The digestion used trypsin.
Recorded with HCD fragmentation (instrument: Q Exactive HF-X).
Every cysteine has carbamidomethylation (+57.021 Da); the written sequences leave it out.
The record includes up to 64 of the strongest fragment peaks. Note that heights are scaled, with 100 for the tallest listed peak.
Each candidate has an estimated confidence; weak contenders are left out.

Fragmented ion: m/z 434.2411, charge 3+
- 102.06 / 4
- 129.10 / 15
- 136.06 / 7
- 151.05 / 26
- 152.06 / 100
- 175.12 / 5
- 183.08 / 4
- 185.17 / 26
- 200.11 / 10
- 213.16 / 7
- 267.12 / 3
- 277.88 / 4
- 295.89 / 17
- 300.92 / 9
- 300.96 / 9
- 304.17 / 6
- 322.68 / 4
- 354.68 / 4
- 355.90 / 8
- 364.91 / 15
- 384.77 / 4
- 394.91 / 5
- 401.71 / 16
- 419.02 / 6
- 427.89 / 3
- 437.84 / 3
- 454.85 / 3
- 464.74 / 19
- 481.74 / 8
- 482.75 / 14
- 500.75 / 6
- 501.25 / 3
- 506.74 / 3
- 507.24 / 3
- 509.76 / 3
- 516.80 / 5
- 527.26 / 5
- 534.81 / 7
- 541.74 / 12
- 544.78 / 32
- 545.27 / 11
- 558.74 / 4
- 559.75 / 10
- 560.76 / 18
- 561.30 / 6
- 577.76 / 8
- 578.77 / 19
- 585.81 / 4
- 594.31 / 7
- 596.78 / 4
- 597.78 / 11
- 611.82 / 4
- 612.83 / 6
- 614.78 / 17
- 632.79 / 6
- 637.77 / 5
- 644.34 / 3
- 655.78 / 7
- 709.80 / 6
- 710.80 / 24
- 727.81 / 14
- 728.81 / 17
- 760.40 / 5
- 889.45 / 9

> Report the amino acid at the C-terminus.
Arginine, written R.

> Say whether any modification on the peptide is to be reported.
The answer is no.

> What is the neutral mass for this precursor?
It is 1299.701 Da, since (m/z − 1.00728) × 3 gives that value.

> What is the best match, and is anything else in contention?
LVAQEQAEKER
P(correct): 0.99

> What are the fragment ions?
175.12: y1
304.17: y2
561.30: y4
760.40: y6
889.45: y7
544.78: y9++
594.31: y10++
213.16: b2
500.75: y8-NH3++
185.17: a2
102.06: imm(E)

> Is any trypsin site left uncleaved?
Uncut after K9; total 1.

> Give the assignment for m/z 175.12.
That peak, m/z 175.12, is y1: the last residue (R), charge 1+.

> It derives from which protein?
DUF1351 domain-containing protein (MX635_06125, A0AAW8RAS7, Carnobacterium divergens), residues 240 to 250; number of other genes with the same peptide: 2.